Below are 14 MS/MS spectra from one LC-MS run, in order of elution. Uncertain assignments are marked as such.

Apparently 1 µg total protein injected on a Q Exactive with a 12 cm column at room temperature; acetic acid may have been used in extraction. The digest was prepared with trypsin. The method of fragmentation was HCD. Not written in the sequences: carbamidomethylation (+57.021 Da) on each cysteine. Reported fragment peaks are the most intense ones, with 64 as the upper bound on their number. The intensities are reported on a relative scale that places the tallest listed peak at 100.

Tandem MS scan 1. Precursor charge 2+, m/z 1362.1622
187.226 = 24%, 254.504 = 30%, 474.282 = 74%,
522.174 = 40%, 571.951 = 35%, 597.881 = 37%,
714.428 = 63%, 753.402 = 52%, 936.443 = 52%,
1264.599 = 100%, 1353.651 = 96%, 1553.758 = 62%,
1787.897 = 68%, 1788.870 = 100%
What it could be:
* GVAMNPVEHPHGGGNHQHIGHPSTVR isolated at M+1 (prob. 0.50)
Peak identities: 753.402 is y(7); 1553.758 is y(15); 1787.897 is y(17) +PH

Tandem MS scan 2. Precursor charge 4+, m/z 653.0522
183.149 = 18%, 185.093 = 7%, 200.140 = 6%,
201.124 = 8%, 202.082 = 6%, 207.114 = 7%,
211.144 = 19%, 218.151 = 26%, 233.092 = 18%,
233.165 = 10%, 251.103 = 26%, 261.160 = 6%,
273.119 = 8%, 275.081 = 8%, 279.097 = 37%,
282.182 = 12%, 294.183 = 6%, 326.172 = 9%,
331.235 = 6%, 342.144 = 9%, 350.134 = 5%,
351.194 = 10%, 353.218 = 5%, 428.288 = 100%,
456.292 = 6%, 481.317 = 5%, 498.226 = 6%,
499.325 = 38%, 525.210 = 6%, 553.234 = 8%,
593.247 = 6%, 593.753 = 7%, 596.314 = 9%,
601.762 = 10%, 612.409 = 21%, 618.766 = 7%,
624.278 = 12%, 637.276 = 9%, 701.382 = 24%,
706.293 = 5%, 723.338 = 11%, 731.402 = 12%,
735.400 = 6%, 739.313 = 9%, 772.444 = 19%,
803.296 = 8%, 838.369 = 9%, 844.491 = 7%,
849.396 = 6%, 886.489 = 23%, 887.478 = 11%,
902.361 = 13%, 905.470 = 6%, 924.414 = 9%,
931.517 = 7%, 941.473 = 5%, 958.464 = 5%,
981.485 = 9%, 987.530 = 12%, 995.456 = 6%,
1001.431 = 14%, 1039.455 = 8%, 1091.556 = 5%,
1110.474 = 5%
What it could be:
* YDASNDHVVSNASCTTNCLAPLAK isolated at M+1 (prob. 0.99)
Peak identities: 218.151 is y(2) +AK; 331.235 is y(3) +L; 428.288 is y(4) +P; 499.325 is y(5) +A; 612.409 is y(6) +L; 772.444 is y(7) +C; 886.489 is y(8) +N; 987.530 is y(9) +T; 279.097 is b(2) +YD; 350.134 is b(3) +A; 803.296 is b(7); 902.361 is b(8) +V; 1001.431 is b(9) +V; 601.762 is b(11)++ +SN; 637.276 is b(12)++ +A; 200.140 is y(2)-H2O; 201.124 is y(2)-NH3; 593.247 is b(11)-NH3++; 251.103 is a(2); 183.149 is int. PL-CO; 202.082 is int. SN; 211.144 is int. PL; 273.119 is int. ASN; 275.081 is int. NC; 282.182 is int. LAP; 353.218 is int. APLA; 593.753 is b(11)-NH3++ 13C

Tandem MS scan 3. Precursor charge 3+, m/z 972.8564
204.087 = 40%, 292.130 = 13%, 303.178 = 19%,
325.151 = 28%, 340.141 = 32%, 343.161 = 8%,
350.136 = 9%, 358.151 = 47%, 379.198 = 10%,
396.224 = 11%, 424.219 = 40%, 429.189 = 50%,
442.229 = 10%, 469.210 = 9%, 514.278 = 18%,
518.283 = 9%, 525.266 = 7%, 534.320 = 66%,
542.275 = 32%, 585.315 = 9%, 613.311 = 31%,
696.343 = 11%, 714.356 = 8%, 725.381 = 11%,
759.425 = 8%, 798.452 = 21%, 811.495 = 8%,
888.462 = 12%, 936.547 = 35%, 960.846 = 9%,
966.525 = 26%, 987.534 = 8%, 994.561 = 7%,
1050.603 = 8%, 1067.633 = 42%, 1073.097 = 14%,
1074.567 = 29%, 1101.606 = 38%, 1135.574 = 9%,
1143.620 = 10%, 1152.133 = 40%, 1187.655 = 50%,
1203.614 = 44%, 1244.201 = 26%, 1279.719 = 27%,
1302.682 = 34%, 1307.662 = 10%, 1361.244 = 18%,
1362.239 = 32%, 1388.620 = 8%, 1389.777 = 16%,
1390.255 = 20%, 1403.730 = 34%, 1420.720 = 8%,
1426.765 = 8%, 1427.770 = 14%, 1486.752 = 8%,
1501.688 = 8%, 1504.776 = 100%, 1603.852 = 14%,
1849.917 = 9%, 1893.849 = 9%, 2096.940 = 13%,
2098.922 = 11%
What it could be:
* HGYALATGGTDNHLLLVDLRPIGVEGAR isolated at M+1 (prob. 0.90)
Peak identities: 303.178 is y(3) +GAR; 798.452 is y(8); 1067.633 is y(10) +LR; 534.320 is y(10)++; 936.547 is y(17)++; 1073.097 is y(20)++ +GTD; 1101.606 is y(21)++ +G; 1152.133 is y(22)++ +T; 1187.655 is y(23)++ +A; 1244.201 is y(24)++ +L; 1279.719 is y(25)++ +A; 1361.244 is y(26)++ +Y; 358.151 is b(3) +HGY; 429.189 is b(4) +A; 542.275 is b(5) +L; 613.311 is b(6) +A; 714.356 is b(7) +T; 1050.603 is y(10)-NH3; 1143.620 is y(22)-NH3++; 340.141 is b(3)-H2O; 696.343 is b(7)-H2O; 1362.239 is b(27)-H2O++; 514.278 is a(5); 585.315 is a(6); 966.525 is prec-H2O+++; 292.130 is int. GYA; 343.161 is int. GVEG

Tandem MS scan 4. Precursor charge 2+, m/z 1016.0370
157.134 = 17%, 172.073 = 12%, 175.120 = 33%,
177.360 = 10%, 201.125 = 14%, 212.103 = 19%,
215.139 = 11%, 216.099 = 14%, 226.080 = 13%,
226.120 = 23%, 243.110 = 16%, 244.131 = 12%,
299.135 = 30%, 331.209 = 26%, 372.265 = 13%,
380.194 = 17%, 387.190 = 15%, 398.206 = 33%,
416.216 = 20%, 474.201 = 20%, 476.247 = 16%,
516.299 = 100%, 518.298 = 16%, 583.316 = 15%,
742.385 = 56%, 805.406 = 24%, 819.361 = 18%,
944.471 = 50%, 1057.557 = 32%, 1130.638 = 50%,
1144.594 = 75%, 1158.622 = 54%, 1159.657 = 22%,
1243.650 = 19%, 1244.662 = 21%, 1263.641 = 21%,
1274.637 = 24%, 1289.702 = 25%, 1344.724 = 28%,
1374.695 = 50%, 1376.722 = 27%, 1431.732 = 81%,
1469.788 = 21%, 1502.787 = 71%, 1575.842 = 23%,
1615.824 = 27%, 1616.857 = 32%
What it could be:
* ATGSVIAGTN[Deamidated]GTSNGLIPMLR (prob. 0.85)
Peak identities: 175.120 is y(1) +R; 516.299 is y(4) +PML; 1158.622 is y(11); 1374.695 is y(13) +TN[Deamidated]; 1431.732 is y(14) +G; 1502.787 is y(15) +A; 1615.824 is y(16) +I; 416.216 is b(5); 212.103 is b(3)-H2O; 299.135 is b(4)-H2O; 398.206 is b(5)-H2O; 226.120 is int. GSV-H2O; 244.131 is int. GSV

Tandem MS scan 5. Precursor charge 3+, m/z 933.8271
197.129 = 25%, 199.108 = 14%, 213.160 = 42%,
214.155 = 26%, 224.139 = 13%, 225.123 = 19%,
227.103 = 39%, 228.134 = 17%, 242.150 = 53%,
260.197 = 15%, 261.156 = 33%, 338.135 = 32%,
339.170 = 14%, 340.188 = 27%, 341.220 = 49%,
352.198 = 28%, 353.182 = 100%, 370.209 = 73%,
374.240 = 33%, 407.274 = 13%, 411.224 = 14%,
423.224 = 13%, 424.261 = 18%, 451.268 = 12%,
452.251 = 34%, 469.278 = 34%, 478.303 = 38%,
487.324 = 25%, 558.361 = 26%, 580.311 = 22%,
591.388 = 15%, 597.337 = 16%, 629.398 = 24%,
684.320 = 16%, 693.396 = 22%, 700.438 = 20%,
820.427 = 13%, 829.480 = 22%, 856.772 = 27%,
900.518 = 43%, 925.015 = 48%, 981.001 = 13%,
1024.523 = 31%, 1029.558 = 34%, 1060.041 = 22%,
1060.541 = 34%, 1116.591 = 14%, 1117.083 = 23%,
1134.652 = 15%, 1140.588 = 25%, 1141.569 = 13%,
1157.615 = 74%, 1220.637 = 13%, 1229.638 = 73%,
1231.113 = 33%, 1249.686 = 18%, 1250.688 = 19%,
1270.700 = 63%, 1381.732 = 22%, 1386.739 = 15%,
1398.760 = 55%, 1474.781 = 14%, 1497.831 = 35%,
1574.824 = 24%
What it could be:
* VIQPELASADTVTSHDASTNGLIAFIK isolated at M+1 (prob. 0.99)
Peak identities: 260.197 is y(2) +IK; 478.303 is y(4) +AF; 591.388 is y(5) +I; 1134.652 is y(11); 1249.686 is y(12) +D; 1386.739 is y(13) +H; 1574.824 is y(15) +TS; 981.001 is y(19)++; 1060.041 is y(21)++ +AS; 1116.591 is y(22)++ +L; 1229.638 is y(24)++ +PE; 213.160 is b(2) +VI; 341.220 is b(3) +Q; 1024.523 is b(10); 1220.637 is y(24)-H2O++; 340.188 is int. PEL; 411.224 is int. PELA; 1060.541 is y(21)++ 13C; 1250.688 is y(12) 13C

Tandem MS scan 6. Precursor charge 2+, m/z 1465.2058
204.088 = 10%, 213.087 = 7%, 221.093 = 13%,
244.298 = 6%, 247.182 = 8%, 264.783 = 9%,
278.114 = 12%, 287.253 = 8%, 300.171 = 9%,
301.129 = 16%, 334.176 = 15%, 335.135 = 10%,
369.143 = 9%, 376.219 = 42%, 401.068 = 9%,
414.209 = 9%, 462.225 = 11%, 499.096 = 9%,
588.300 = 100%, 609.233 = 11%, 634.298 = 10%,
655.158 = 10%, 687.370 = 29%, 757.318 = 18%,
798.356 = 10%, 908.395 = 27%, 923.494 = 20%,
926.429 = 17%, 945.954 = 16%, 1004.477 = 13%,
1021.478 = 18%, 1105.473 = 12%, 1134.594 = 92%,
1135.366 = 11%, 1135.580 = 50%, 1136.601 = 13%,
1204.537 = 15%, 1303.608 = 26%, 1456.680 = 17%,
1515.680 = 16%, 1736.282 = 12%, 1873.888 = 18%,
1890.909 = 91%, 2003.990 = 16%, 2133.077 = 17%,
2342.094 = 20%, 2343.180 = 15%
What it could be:
* GYIWNYGALPQTWEDPNHVVPDTGAK isolated at M+1 (prob. 0.65)
* GYIWN[Deamidated]YGALPQTWEDPNHVVPDTGAK (prob. 0.25)
A deamidated peptide is hard to tell from a heavier isotope of the unmodified one.
Peak identities (first sequence): 376.219 is y(4); 588.300 is y(6) +PD; 687.370 is y(7) +V; 923.494 is y(9) +HV; 1134.594 is y(11) +PN; 1890.909 is y(17); 945.954 is y(17)++; 2003.990 is y(18) +L; 221.093 is b(2) +GY; 334.176 is b(3) +I; 634.298 is b(5) +WN; 908.395 is b(8)-NH3; 1021.478 is b(9)-NH3; 213.087 is int. DP; 278.114 is int. NY; 300.171 is int. IW; 301.129 is int. WN; 335.135 is int. NYG; 757.318 is int. PQTWED

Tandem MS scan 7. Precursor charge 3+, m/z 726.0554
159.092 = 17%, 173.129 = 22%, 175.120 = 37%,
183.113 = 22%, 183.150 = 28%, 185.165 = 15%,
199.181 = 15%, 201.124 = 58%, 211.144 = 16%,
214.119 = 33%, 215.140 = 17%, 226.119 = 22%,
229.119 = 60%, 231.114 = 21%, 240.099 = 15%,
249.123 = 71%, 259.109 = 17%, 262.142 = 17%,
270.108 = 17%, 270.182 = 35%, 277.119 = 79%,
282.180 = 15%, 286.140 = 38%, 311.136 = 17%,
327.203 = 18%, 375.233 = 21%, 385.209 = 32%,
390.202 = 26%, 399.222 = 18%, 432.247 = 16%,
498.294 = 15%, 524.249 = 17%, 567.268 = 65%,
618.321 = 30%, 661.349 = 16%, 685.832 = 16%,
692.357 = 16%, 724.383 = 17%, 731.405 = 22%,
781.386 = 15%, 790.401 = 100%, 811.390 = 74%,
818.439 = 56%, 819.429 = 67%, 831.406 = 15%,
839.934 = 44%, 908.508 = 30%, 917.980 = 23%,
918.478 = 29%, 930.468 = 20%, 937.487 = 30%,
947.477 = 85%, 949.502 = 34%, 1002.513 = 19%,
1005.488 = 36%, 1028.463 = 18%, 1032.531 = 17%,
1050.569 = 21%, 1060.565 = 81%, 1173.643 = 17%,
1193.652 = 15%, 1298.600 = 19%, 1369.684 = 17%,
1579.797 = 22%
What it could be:
* LDLGVVPLAGTIGEGTTQGLDK, carrying a sodium ion in place of a proton (+21.982 Da) at an undetermined site (prob. 0.40)
Peak identities: 262.142 is y(2) +DK; 432.247 is y(4) +GL; 661.349 is y(6) +TQ; 819.429 is y(8) +GT; 1298.600 is y(13); 1579.797 is y(16) +PLA; 790.401 is y(16)++; 839.934 is y(17)++ +V; 917.980 is y(19)++ +GV; 229.119 is b(2) +LD; 399.222 is b(4) +LG; 498.294 is b(5) +V; 781.386 is y(16)-H2O++; 831.406 is y(17)-NH3++; 201.124 is a(2); 270.182 is int. LGV; 282.180 is int. PLA; 286.140 is int. DLG; 385.209 is int. DLGV; 918.478 is y(19)++ 13C

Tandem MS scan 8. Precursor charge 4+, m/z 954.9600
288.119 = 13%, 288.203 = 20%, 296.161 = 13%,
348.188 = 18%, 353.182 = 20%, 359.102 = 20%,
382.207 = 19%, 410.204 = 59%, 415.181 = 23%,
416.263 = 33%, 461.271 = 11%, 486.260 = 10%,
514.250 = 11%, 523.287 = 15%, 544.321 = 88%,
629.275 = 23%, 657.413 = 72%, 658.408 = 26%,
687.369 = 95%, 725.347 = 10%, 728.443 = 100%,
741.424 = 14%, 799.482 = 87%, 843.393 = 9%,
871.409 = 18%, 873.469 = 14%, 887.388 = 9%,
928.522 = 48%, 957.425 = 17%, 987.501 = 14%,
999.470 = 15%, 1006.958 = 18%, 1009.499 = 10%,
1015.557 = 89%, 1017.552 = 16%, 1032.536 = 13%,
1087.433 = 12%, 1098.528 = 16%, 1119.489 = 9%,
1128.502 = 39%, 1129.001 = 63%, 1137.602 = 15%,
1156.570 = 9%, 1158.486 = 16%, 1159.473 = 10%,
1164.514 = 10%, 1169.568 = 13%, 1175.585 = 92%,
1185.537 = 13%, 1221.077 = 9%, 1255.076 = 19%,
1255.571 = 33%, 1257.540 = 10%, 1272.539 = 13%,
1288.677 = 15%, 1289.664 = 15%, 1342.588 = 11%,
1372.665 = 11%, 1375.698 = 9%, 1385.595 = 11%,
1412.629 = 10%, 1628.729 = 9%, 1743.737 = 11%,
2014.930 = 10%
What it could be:
* LGEDVDLEQVANECHGFVGADLASLCSEAAIQQIR isolated at M+2 (prob. 0.99)
Peak identities: 288.203 is y(2) +IR; 416.263 is y(3) +Q; 544.321 is y(4) +Q; 657.413 is y(5) +I; 728.443 is y(6) +A; 799.482 is y(7) +A; 928.522 is y(8) +E; 1015.557 is y(9) +S; 1175.585 is y(10) +C; 1288.677 is y(11) +L; 1375.698 is y(12) +S; 415.181 is b(4); 514.250 is b(5) +V; 629.275 is b(6) +D; 871.409 is b(8) +LE; 999.470 is b(9) +Q; 1098.528 is b(10) +V; 1169.568 is b(11) +A; 957.425 is b(17)++; 1006.958 is b(18)++ +V; 1128.502 is b(21)++ +GAD; 1119.489 is b(21)-H2O++; 1255.076 is b(24)-H2O++; 1255.571 is b(24)-NH3++; 486.260 is a(5); 288.119 is int. SEA; 1129.001 is b(21)++ 13C

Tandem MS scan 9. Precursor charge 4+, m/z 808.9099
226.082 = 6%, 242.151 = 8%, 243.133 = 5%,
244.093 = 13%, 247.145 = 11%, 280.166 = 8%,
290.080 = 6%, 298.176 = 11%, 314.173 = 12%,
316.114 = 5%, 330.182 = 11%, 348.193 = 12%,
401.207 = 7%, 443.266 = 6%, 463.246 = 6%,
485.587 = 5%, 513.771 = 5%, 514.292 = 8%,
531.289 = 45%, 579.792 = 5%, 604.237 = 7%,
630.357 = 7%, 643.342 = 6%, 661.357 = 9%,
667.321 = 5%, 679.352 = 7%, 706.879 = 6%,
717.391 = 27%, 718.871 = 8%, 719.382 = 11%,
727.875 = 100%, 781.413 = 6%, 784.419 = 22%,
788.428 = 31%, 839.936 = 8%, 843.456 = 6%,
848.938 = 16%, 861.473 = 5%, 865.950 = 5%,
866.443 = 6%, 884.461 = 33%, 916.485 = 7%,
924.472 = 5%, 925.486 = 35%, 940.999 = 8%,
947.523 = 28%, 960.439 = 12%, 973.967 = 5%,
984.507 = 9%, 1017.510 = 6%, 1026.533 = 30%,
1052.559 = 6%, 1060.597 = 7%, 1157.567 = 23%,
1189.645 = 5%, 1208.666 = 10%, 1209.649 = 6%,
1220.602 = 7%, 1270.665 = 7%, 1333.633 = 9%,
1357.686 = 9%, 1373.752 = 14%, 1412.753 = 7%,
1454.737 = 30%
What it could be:
* VFTLAESLGGCESLAELPSIMTHASVPSATR isolated at M+1 (prob. 0.99)
Peak identities: 531.289 is y(5); 630.357 is y(6) +V; 717.391 is y(7) +S; 788.428 is y(8) +A; 925.486 is y(9) +H; 463.246 is y(9)++; 1026.533 is y(10) +T; 513.771 is y(10)++; 1157.567 is y(11) +M; 1270.665 is y(12) +I; 1357.686 is y(13) +S; 679.352 is y(13)++; 1454.737 is y(14) +P; 727.875 is y(14)++; 485.587 is y(14)+++; 784.419 is y(15)++ +L; 848.938 is y(16)++ +E; 884.461 is y(17)++ +A; 940.999 is y(18)++ +L; 984.507 is y(19)++ +S; 247.145 is b(2) +VF; 348.193 is b(3) +T; 661.357 is b(6) +LAE; 861.473 is b(8) +SL; 718.871 is y(14)-H2O++; 839.936 is y(16)-H2O++; 330.182 is b(3)-H2O; 443.266 is b(4)-H2O; 643.342 is b(6)-H2O; 843.456 is b(8)-H2O; 243.133 is int. EL; 280.166 is int. LPS-H2O; 290.080 is int. CE; 298.176 is int. LPS; 314.173 is int. LAE; 401.207 is int. LAES; 667.321 is int. PSIMTH

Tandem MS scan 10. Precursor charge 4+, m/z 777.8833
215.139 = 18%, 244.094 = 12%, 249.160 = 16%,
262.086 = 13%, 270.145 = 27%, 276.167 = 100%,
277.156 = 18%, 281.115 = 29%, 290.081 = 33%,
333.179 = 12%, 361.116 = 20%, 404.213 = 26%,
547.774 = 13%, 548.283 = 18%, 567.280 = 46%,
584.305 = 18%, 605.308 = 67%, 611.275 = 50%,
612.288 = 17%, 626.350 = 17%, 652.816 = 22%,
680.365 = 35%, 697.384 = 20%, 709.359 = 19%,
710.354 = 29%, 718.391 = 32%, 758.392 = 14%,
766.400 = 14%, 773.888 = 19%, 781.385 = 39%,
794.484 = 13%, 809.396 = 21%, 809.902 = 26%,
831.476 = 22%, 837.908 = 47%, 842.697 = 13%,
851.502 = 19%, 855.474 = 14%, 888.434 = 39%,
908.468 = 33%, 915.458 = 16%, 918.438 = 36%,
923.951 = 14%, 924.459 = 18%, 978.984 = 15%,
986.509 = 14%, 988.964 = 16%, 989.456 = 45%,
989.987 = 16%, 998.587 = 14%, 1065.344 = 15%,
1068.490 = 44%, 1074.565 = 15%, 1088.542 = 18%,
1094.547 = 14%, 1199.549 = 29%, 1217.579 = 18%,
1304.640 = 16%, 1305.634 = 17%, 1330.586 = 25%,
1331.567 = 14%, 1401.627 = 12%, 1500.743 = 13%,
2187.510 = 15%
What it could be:
* ISSINSISAVCEATGAEISEVAHAVGYDTR isolated at M+1 (prob. 0.99)
Peak identities: 276.167 is y(2) +TR; 611.275 is y(5) +GYD; 710.354 is y(6) +V; 781.385 is y(7) +A; 918.438 is y(8) +H; 1088.542 is y(10) +VA; 1217.579 is y(11) +E; 1304.640 is y(12) +S; 652.816 is y(12)++; 709.359 is y(13)++ +I; 773.888 is y(14)++ +E; 809.396 is y(15)++ +A; 837.908 is y(16)++ +G; 888.434 is y(17)++ +T; 923.951 is y(18)++ +A; 1068.490 is y(20)++ +CE; 270.145 is b(3)-H2O; 584.305 is b(6)-H2O; 697.384 is b(7)-H2O; 361.116 is int. CEA; 809.902 is y(15)++ 13C; 924.459 is y(18)++ 13C; 1305.634 is y(12) 13C

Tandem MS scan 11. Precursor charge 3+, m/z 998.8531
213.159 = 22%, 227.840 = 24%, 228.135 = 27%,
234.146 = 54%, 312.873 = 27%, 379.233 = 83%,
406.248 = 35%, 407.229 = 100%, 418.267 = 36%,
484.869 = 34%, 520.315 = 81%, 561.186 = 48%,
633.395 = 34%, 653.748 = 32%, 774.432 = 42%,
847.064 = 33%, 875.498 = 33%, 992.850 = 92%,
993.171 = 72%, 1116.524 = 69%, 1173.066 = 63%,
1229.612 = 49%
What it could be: unknown

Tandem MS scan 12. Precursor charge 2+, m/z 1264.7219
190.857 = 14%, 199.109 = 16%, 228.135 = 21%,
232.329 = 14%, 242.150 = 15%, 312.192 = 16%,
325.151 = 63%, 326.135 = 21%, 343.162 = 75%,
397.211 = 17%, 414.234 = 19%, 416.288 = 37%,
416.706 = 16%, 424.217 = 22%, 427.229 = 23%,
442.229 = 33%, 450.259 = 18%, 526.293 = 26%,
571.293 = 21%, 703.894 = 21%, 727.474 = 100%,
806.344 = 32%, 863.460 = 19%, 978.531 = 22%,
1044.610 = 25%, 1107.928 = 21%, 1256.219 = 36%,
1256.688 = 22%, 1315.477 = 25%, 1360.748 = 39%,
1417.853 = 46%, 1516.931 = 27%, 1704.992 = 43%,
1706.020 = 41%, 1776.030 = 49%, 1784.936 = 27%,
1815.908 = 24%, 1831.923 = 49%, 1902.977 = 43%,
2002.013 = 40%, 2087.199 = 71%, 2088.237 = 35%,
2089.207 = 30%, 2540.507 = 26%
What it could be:
* QVDVPTLAGMVGVLANHVPTIGVLK (prob. 0.90)
Peak identities: 416.288 is y(4); 727.474 is y(7) +PTI; 1417.853 is y(14); 1516.931 is y(15) +V; 1704.992 is y(17) +GM; 1776.030 is y(18) +A; 2087.199 is y(21) +PTL; 228.135 is b(2) +QV; 343.162 is b(3) +D; 442.229 is b(4) +V; 325.151 is b(3)-H2O; 326.135 is b(3)-NH3; 424.217 is b(4)-H2O; 863.460 is b(9)-H2O; 1784.936 is b(18)-NH3; 414.234 is a(4); 1256.219 is prec-NH3++; 199.109 is int. PT; 242.150 is int. LAG; 312.192 is int. PTL; 571.293 is int. PTLAGM

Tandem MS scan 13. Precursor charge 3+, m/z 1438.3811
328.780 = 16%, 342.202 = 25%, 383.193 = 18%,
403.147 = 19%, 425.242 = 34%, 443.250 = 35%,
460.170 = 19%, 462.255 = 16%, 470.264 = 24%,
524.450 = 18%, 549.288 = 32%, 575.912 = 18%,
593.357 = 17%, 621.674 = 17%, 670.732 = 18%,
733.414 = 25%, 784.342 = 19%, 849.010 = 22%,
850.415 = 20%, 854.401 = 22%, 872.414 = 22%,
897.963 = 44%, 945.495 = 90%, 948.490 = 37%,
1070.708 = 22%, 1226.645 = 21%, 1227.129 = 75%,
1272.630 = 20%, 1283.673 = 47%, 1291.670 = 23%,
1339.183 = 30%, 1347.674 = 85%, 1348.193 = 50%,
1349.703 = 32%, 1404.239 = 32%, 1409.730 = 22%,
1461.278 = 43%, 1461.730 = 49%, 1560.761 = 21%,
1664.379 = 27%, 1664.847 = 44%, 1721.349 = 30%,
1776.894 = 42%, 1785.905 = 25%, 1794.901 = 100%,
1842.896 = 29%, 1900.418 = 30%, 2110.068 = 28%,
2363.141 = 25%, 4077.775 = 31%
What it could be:
* DLLTADDGANYDQIIEIN[Deamidated]LDTLTPHVNGPFTPDLASSIDK (prob. 0.75)
Peak identities: 462.255 is y(4); 549.288 is y(5) +S; 733.414 is y(7) +LA; 945.495 is y(9) +PD; 1347.674 is y(13); 1461.730 is y(14) +N; 1560.761 is y(15) +V; 1794.901 is y(17) +PH; 897.963 is y(17)++; 948.490 is y(18)++ +T; 2110.068 is y(20) +TL; 1227.129 is y(23)++ +N[Deamidated]LD; 1283.673 is y(24)++ +I; 1348.193 is y(25)++ +E; 1461.278 is y(27)++ +II; 1721.349 is y(31)++; 1842.896 is y(34)++ +DGA; 1900.418 is y(35)++ +D; 342.202 is b(3) +DLL; 443.250 is b(4) +T; 872.414 is b(9); 1272.630 is y(12)-H2O; 1776.894 is y(17)-H2O; 1339.183 is y(25)-H2O++; 425.242 is b(4)-H2O; 854.401 is b(9)-H2O; 403.147 is int. TADD; 470.264 is int. DQII

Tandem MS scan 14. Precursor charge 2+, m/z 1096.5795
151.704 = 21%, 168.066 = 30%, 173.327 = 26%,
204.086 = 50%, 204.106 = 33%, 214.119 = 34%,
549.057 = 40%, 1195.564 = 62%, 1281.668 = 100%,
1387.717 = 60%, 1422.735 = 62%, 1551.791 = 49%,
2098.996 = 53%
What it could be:
* QQLLEPTGKGGAKGEGFDVMK isolated at M+2 (prob. 0.45)
Peak identities: 1195.564 is y(12); 1551.791 is b(16)